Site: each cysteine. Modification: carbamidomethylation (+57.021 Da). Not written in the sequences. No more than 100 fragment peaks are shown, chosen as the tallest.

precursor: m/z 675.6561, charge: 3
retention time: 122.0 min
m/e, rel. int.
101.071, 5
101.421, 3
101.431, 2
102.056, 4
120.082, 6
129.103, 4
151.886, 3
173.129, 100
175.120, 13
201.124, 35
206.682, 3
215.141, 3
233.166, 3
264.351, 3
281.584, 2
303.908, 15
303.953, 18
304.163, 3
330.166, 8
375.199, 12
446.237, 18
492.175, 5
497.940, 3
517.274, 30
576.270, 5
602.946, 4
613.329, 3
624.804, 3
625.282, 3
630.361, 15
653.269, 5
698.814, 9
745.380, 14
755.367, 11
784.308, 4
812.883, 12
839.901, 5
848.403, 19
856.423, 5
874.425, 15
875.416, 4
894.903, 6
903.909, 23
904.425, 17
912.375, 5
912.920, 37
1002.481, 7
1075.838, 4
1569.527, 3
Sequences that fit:
1) SLEADLMQLQEDLAAAER + a sodium ion in place of a proton (+21.982 Da) (site open) [high, 90%]
From protein: Myosin-11 (Myh11, O08638)
Residues: 1684-1701
Annotated peaks: 101.071 (immonium Q) | 102.056 (immonium E) | 173.129 (a2) | 175.120 (y1) | 201.124 (b2) | 304.163 (y2) | 330.166 (b3) | 375.199 (y3) | 446.237 (y4) | 517.274 (y5) | 613.329 (y6-NH3) | 630.361 (y6) | 745.380 (y7) | 812.883 (y14++) | 839.901 (y15-NH3++) | 848.403 (y15++) | 856.423 (y8-H2O) | 874.425 (y8) | 903.909 (y16-H2O++) | 904.425 (y16-NH3++) | 912.920 (y16++) | 1002.481 (y9)

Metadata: Biological source: Mus musculus. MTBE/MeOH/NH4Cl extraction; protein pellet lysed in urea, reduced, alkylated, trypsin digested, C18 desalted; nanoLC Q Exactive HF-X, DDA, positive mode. Sample conditions: genotype: wild type; health: healthy. The digest was prepared with trypsin. Data were collected with HCD fragmentation on Q Exactive HF-X.